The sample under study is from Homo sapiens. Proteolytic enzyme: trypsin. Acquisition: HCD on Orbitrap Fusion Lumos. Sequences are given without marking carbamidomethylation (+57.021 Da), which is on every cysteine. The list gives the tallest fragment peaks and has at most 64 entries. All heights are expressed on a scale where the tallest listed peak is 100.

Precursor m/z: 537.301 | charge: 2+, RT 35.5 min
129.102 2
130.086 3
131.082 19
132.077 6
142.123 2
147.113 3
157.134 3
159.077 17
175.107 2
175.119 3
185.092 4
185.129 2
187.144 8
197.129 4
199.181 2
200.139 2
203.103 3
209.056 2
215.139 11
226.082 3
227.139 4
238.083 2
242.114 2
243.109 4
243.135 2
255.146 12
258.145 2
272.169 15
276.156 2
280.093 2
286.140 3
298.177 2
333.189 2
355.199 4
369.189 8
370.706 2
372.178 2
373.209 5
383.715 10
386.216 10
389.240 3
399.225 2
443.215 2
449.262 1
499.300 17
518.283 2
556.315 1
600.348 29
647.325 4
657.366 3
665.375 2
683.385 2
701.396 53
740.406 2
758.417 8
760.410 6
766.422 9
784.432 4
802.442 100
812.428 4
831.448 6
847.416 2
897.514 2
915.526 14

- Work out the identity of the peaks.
  175.119 -> y1 +R, 272.169 -> y2 +P, 386.216 -> y3 +N, 499.300 -> y4 +I, 600.348 -> y5 +T, 701.396 -> y6 +T, 915.526 -> y8 +IT, 159.077 -> b2 +SA, 373.209 -> b4 +IT, 255.146 -> y2-17, 369.189 -> y3-17, 683.385 -> y6-18, 897.514 -> y8-18, 449.262 -> y8-18^2+, 355.199 -> b4-18, 131.082 -> a2, 157.134 -> int. AI-28, 175.107 -> int. TT-28, 185.092 -> int. TT-18, 185.129 -> int. AI, 187.144 -> int. IT-28, 197.129 -> int. IT-18, 203.103 -> int. TT, 215.139 -> int. IT

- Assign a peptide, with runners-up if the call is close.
  SAITTTINPR (99%)

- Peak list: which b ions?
  b2 and b4.